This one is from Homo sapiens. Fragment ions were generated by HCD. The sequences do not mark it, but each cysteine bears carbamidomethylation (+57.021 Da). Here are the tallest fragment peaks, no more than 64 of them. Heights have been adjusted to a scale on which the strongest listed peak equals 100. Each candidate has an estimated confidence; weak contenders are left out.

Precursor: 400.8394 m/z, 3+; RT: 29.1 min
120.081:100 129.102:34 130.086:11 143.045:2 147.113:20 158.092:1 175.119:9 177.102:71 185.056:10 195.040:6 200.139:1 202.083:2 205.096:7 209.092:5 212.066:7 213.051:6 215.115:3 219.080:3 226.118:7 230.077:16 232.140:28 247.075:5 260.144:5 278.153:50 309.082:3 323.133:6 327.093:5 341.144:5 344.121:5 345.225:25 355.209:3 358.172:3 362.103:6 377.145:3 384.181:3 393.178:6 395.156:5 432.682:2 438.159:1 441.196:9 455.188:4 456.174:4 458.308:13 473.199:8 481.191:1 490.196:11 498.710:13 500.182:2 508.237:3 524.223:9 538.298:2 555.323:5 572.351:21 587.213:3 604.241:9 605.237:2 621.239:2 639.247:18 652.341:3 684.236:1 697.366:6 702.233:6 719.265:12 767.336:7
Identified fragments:
147.11  y1+
278.15  y2+
393.18  y3+
524.22  y4+
639.25  y5+
767.34  y6+
384.18  y6++
441.20  y7++
498.71  y8++
205.10  b2+
129.10  y1-H2O+
130.09  y1-NH3+
260.14  y2-H2O+
621.24  y5-H2O+
432.68  y7-NH3++
490.20  y8-NH3++
177.10  a2+
202.08  internal DN-CO
219.08  internal DM-CO
230.08  internal DN
247.08  internal DM
358.17  internal DNK
362.10  internal DMD
377.15  internal FDN
473.20  internal DNKD
120.08  imm F
Ranking:
1. GFDNKDMDMK, probability 0.99
Elemental formula: C49H77N13O18S2
Theoretical neutral mass: 1199.4951 Da
Backbone bonds with an ion: 8 of 9
From protein: Ectonucleotide pyrophosphatase/phosphodiesterase family member 7 (ENPP7, Q6UWV6)
Position in protein: 354-363
Species: Homo sapiens
Observed mass: 1199.496 Da
Order not shown by the fragments: G1-F2